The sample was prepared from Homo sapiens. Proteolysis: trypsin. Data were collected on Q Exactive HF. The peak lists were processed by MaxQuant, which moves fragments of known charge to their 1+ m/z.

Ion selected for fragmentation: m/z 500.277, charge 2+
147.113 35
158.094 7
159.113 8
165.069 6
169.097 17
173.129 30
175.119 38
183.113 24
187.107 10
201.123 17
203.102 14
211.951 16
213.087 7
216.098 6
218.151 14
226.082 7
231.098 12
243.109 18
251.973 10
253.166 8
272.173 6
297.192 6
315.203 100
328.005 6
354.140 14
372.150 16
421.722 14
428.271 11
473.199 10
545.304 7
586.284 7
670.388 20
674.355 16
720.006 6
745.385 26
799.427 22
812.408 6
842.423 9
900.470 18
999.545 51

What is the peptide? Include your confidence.
  VTENQIPAK (firm)

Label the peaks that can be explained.
y1	147.113
int PA	169.097
a2	173.129
b2-H2O	183.113
b2	201.123
int TE-CO	203.102
int TE-H2O	213.087
y2	218.151
int TE	231.098
int NQ	243.109
y3-H2O	297.192
y3	315.203
int ENQ-H2O	354.140
int ENQ	372.150
int TENQ	473.199
y6	670.388
y7	799.427
precursor	999.545

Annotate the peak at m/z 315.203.
It is y3 at m/z 315.203: the last 3 residues (PAK), charge 1+.

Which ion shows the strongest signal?
The peak at m/z 315.203 is y3: the last 3 residues (PAK), charge 1+.